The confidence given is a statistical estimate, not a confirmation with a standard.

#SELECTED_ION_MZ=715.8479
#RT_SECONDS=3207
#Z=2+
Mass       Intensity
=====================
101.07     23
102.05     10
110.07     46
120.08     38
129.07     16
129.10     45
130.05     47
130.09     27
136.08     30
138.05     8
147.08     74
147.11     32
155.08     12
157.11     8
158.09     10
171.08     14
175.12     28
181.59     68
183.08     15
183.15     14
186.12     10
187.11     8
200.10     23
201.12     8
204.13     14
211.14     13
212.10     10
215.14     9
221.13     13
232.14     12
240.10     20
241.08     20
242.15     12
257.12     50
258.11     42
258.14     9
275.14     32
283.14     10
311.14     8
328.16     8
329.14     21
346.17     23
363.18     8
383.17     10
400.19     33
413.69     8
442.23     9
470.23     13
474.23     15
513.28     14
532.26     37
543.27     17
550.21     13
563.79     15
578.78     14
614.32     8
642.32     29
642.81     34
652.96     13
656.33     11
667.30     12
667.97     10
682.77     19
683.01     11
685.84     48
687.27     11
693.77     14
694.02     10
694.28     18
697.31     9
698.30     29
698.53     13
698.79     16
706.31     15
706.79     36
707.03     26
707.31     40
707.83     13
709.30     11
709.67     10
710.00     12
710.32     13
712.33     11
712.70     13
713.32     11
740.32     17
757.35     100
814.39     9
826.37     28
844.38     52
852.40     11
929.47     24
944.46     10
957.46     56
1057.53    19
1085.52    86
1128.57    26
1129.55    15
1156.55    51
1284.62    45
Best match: RQDLEDSLQAQQ (firm)
Calculated mass: 1429.6797 Da | Matched intensity: 47% | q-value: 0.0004 | From protein: Spectrin alpha chain, non-erythrocytic 1 (SPTAN1, Q13813) | Position in protein: 883-894 | Protein's organism: Homo sapiens | Residues whose order the peaks leave open: R1-D3
What each peak is:
757.35: b6
1085.52: b9
147.08: y1
957.46: b8
844.38: b7
1156.55: b10
257.12: y2-H2O
130.05: y1-NH3
1284.62: b11
258.11: y2-NH3
642.81: b11²⁺
400.19: b3
275.14: y2
642.32: b5
826.37: b7-H2O
1128.57: a10
929.47: a8
101.07: immonium Q
346.17: y3
329.14: y3-NH3
1057.53: a9
740.32: b6-NH3
543.27: b9²⁺
129.07: y1-H2O
474.23: y4
578.78: b10²⁺
513.28: b4
470.23: b8-H2O²⁺
383.17: b3-NH3
102.05: immonium E
413.69: b7-H2O²⁺
328.16: y3-H2O

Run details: The sample was sourced from Homo sapiens. Recorded for this sample: material: sural nerve tissue, fresh frozen; extract: RIPA buffer then 8 M urea, Bullet Blender; dose: 10000 µg tissue. Proteins were proteolysed with trypsin. The spectra come from Orbitrap Eclipse, and fragmentation was by HCD.